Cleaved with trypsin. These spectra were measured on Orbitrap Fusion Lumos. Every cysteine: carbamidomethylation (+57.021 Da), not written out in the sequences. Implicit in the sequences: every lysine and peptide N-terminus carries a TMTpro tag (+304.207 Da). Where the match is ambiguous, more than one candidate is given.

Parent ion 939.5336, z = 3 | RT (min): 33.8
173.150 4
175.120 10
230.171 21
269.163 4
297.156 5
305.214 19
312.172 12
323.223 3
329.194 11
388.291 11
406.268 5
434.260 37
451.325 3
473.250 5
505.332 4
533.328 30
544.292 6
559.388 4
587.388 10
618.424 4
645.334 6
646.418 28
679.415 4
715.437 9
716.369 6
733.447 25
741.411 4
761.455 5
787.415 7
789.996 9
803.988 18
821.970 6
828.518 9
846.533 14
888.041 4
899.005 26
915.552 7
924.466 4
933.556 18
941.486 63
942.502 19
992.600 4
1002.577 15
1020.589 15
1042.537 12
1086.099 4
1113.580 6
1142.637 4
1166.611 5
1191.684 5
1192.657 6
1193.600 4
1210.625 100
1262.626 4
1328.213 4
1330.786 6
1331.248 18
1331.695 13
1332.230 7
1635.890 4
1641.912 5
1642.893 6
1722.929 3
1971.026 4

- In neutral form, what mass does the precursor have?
  2815.579 Da, which is the difference m/z − 1.00728 multiplied by 3.

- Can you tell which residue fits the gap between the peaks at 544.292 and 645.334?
  Measured gap 101.042 versus residue mass 101.048: a match to threonine (T).

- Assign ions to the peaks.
  175.120	y(1) +R
329.194	y(3) +PG
473.250	y(5) +GS
544.292	y(6) +A
645.334	y(7) +T
716.369	y(8) +A
787.415	y(9) +A
941.486	y(11) +PG
1042.537	y(12) +T
1113.580	y(13) +A
1210.625	y(14) +P
821.970	y(15) 2+ +K
899.005	y(17) 2+ +PG
1086.099	y(21) 2+
1142.637	y(22) 2+ +L
434.260	b(1) +E
533.328	b(2) +V
646.418	b(3) +L
733.447	b(4) +S
846.533	b(5) +L
933.556	b(6) +S
1020.589	b(7) +S
803.988	b(10) 2+ +PGK
888.041	b(12) 2+ +PA
312.172	y(3)-NH3
924.466	y(11)-NH3
1193.600	y(14)-NH3
715.437	b(4)-H2O
828.518	b(5)-H2O
915.552	b(6)-H2O
1002.577	b(7)-H2O
1192.657	b(20)-NH3 2+
406.268	a(1)
505.332	a(2)
618.424	a(3)
992.600	a(7)
297.156	internal PGAA
587.388	internal PGK
305.214	intact tag

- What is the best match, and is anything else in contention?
  EVLSLSSPGKPATPGAATAGSPGR [firm, 99%]

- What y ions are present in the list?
  y1, y3, y5, y6, y7, y8, y9, y11, y12, y13, y14, y15, y17, y21 and y22.

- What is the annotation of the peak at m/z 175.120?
  The peak at m/z 175.120 belongs to y(1), i.e. the last residue (R), charge 1+.